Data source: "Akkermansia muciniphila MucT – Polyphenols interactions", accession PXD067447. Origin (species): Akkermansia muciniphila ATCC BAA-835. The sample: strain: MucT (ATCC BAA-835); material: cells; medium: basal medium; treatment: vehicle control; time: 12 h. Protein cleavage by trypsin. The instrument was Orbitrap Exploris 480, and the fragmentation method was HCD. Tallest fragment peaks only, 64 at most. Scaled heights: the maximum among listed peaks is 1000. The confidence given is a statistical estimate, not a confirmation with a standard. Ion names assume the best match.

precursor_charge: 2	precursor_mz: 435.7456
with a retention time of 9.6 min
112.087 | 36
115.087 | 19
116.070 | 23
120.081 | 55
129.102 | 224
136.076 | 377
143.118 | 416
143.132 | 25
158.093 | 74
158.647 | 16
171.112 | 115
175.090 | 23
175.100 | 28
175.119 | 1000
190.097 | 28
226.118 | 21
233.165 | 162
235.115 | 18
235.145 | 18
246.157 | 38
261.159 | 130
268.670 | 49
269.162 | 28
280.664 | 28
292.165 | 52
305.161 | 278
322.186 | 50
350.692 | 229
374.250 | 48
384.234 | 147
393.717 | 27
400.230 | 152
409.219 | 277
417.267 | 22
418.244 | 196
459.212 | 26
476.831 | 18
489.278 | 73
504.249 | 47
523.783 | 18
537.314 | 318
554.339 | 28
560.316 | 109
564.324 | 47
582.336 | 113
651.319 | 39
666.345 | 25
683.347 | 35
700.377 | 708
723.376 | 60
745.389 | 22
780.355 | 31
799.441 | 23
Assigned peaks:
175.119,y1 +R
246.157,y2 +A
409.219,y3 +Y
537.314,y4 +K
269.162,y4^2+
700.377,y5 +Y
350.692,y5^2+
799.441,y6 +V
400.230,y6^2+
171.112,b2 +AV
158.093,y1-NH3
683.347,y5-NH3
143.118,a2
292.165,int(YK)
112.087,immonium R-NH3
136.076,immonium Y
Peptide matches:
* AVYKYAR, probability 99%
Modifications: none
Formula: C41H63N11O10
Theoretical neutral mass: 869.4759 Da
Intensity explained: 63%
Backbone bonds with an ion: 6 of 6
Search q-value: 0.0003
Source protein: Large ribosomal subunit protein uL22 (rplV, B2UMT4)
Protein's organism: Akkermansia muciniphila
Order not fixed by the main ion series: none